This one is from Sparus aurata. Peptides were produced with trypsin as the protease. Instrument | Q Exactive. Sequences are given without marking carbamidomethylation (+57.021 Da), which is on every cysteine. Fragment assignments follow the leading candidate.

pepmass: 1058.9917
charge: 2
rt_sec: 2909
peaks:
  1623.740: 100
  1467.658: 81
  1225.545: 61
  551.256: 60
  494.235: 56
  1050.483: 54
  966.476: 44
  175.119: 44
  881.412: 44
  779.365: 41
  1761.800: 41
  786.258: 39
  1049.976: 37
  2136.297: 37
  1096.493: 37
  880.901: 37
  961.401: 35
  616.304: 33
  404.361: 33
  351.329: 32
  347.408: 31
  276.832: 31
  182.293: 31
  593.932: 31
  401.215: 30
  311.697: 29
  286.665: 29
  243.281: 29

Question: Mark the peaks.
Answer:
ion	m/z
y1	175.119
y3	401.215
b4	494.235
b5	551.256
y5	616.304
y6	779.365
y15^2	880.901
parent-H2O^2	1049.976
parent-NH3^2	1050.483
y10	1225.545
y12	1467.658
y14	1623.740

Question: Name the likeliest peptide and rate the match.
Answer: LNEHGVNQEMSVYNTPER
Certainty: 0.99

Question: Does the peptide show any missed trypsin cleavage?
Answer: None were missed.

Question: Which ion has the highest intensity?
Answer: m/z: 1623.740 | Ion: y14 | Description: the last 14 residues (GVNQEMSVYNTPER), charge 1+